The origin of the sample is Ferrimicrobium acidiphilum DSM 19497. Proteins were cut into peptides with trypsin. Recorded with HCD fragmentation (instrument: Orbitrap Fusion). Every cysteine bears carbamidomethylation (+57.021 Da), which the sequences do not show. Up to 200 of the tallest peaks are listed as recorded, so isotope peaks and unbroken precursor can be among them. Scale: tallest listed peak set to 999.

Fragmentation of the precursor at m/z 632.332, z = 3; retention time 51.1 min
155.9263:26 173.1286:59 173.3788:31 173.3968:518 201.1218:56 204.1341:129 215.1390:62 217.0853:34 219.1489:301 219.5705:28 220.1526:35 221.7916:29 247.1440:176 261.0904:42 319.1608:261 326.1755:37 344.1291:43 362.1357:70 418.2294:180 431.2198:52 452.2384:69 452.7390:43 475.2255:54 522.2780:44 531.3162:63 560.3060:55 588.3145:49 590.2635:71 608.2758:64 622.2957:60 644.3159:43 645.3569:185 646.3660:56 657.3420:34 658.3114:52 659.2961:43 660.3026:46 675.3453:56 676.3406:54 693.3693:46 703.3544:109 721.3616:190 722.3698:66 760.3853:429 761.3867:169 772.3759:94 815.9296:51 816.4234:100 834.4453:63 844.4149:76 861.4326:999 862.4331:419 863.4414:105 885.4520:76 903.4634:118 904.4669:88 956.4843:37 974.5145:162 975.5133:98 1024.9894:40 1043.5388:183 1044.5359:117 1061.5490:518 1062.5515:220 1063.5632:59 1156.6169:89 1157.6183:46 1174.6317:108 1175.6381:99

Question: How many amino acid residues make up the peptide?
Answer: The peptide has 17 residues.

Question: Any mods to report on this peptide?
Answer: No modifications to list.

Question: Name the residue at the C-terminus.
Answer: K, lysine.

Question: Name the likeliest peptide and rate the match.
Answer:
1) VFMETLLSLTDNLVDGK: 0.99

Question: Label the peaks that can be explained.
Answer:
| m/z | ion |
|---|---|
| 204.13 | y2 +GK |
| 319.16 | y3 +D |
| 418.23 | y4 +V |
| 531.32 | y5 +L |
| 645.36 | y6 +N |
| 760.39 | y7 +D |
| 861.43 | y8 +T |
| 431.22 | y8^2+ |
| 974.51 | y9 +L |
| 1061.55 | y10 +S |
| 1174.63 | y11 +L |
| 247.14 | b2 +VF |
| 608.28 | b5 +MET |
| 721.36 | b6 +L |
| 834.45 | b7 +L |
| 1043.54 | y10-H2O |
| 522.28 | y10-H2O^2+ |
| 1156.62 | y11-H2O |
| 815.93 | y15-H2O^2+ |
| 590.26 | b5-H2O |
| 703.35 | b6-H2O |
| 903.46 | b8-H2O |
| 219.15 | a2 |
| 693.37 | a6 |
| 173.13 | int(LS-CO) |
| 201.12 | int(LS) |
| 215.14 | int(TL) |
| 261.09 | int(ME) |
| 344.13 | int(MET-H2O) |
| 362.14 | int(MET) |
| 475.23 | int(METL) |
| 220.15 | a2 isotope |
| 646.37 | y6 isotope |
| 722.37 | b6 isotope |
| 761.39 | y7 isotope |
| 862.43 | y8 isotope |
| 863.44 | y8 2nd isotope |
| 904.47 | b8-H2O isotope |
| 975.51 | y9 isotope |
| 1044.54 | y10-H2O isotope |
| 1062.55 | y10 isotope |
| 1063.56 | y10 2nd isotope |
| 1157.62 | y11-H2O isotope |
| 1175.64 | y11 isotope |

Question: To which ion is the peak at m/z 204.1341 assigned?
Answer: For m/z 204.1341, the assignment is y2: the last 2 residues (GK), charge 1+.

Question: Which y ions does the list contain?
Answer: y2, y3, y4, y5, y6, y7, y8, y9, y10 and y11.